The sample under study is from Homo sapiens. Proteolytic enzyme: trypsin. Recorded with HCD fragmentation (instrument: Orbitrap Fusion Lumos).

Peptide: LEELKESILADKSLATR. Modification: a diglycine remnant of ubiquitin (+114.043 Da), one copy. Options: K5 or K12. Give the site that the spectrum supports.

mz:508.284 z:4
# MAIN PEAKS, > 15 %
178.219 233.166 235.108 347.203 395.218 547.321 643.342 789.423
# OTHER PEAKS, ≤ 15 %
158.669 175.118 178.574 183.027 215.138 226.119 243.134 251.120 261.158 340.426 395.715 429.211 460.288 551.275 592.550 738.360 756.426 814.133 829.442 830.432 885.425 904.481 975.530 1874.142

The site is K12, and the peptide is written LEELKESILADK[GG]SLATR. The ion evidence from b7 at 829.442, y7 at 904.481 and y8 at 975.530 matches a modified K12 and not a modification on K5.

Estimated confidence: almost certain
Ions assigned:
m/z 547.321: y5
m/z 347.203: y3
m/z 215.138: a2
m/z 460.288: y4
m/z 904.481: y7
m/z 243.134: b2
m/z 829.442: b7
m/z 975.530: y8
m/z 175.118: y1
m/z 429.211: internal ADK[GG]